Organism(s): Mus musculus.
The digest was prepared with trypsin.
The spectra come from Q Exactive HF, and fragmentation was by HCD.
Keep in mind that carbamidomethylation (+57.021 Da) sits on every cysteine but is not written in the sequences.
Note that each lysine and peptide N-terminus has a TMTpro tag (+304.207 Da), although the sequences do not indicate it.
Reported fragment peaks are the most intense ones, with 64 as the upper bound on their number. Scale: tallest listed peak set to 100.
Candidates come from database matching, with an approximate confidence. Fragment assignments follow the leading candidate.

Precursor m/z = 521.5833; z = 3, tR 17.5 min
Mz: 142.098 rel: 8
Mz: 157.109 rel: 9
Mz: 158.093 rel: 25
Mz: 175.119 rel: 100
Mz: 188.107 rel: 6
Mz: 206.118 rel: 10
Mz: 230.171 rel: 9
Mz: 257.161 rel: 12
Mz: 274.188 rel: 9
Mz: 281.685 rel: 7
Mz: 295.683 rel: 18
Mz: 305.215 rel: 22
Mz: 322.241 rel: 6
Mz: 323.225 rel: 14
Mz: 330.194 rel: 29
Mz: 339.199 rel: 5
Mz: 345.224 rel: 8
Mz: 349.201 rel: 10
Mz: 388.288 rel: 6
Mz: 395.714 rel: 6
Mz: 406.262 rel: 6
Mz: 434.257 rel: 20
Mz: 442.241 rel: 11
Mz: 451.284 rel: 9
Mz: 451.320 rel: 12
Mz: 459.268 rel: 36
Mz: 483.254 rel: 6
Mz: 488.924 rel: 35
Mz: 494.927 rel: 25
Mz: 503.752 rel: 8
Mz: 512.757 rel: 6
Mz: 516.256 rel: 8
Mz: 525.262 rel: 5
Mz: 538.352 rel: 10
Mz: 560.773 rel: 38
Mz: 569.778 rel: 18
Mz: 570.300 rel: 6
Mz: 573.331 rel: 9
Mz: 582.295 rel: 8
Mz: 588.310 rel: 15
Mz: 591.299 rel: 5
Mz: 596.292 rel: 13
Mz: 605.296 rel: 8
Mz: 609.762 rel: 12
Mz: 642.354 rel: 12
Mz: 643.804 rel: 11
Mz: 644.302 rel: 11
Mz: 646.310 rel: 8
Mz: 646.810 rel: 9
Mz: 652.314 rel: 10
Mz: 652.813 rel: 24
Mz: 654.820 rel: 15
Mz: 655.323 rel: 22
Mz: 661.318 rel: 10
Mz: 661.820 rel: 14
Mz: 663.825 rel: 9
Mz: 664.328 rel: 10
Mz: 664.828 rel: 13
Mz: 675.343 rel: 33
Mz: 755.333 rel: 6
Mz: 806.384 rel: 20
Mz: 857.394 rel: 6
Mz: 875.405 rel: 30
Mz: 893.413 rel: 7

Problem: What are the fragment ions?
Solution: {"175.119": "y1", "274.188": "y2", "345.224": "y3", "459.268": "y4", "588.310": "y5", "675.343": "y6", "806.384": "y7", "434.257": "b1", "295.683": "b2²⁺", "609.762": "b7²⁺", "157.109": "y1-H2O", "158.093": "y1-NH3", "257.161": "y2-NH3", "442.241": "y4-NH3", "570.300": "y5-H2O", "875.405": "y8-H3PO4", "516.256": "y9-H3PO4²⁺", "573.331": "b2-NH3", "330.194": "b3-H3PO4²⁺", "395.714": "b4-H3PO4²⁺", "503.752": "b6-H3PO4²⁺", "560.773": "b7-H3PO4²⁺", "596.292": "b8-H3PO4²⁺", "406.262": "a1", "488.924": "p-H3PO4³⁺", "305.215": "whole tag"}

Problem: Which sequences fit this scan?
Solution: ERS(+79.97)MSENAVR
P(correct): 0.99
Next best: n/a